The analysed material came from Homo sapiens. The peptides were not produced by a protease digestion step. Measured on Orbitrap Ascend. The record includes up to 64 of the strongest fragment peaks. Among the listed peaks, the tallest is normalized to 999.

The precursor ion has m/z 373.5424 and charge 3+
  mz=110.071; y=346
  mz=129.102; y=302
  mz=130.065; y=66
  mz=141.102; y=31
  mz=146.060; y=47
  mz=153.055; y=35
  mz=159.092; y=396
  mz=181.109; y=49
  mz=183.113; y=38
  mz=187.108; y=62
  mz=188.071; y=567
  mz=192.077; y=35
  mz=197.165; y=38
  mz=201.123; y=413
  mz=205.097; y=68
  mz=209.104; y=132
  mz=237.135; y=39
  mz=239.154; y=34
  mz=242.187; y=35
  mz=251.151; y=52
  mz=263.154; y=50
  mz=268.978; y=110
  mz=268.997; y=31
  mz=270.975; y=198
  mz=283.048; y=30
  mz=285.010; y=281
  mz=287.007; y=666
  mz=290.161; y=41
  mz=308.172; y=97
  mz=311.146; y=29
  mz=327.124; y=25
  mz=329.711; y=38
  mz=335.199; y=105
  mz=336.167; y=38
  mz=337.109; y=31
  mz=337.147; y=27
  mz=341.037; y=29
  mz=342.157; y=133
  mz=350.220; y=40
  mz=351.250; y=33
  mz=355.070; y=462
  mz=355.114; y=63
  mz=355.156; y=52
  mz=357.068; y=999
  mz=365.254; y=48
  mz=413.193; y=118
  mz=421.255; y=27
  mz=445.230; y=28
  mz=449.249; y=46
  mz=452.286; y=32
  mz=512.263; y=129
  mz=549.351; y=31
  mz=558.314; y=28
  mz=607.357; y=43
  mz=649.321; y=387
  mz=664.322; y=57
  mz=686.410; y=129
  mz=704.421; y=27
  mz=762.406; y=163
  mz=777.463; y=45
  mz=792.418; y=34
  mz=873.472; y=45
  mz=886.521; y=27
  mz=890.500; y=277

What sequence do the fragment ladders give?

In neutral form, the 3+ precursor at m/z 373.5424 has a mass of 1117.605 Da.

y series, read from the C-terminus, beginning at water plus a proton (19.018):
y1 205.097: +186.079 = W
y2 342.157: +137.060 = H
y3 413.193: +71.036 = A
y4 512.263: +99.070 = V
y5 649.321: +137.058 = H
y6 762.406: +113.085 = L/I
y7 890.500: +128.094 = K
Gap from the last y ion to MH+: 228.11 = a gap, perhaps D + L/I, or E + V, or M + P

From the N-terminus, the b series, with one proton (1.007) as its origin:
b? 607.357: +606.350 = an open gap
b? 777.463: +170.106 = a gap, perhaps A + V, or G + L/I
Subtracting water and the last b ion from MH+: 323.14 = a gap, perhaps H + W

So far the sequence reads [gap 228.11]KLHVAHW, with masses in place of the unread parts. L = Leu or Ile.

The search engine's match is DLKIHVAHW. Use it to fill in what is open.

DL weighs 228.111, for the gap of 228.11.
The whole peptide comes to 1117.603 Da, against 1117.605 measured.

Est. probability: 0.99
Explained peaks:
Imm-H	110.071
Imm-W	159.092
a(2)	201.123
y(1)	205.097
HVA internal	308.172
y(8)+++	335.199
y(2)	342.157
IHV internal	350.220
y(3)	413.193
IHVA internal	421.255
HVAH internal	445.230
b(8)-NH3++	449.249
b(4)-H2O	452.286
y(4)	512.263
b(5)	607.357
y(5)	649.321
y(6)	762.406
b(7)	777.463
y(7)-NH3	873.472
y(7)	890.500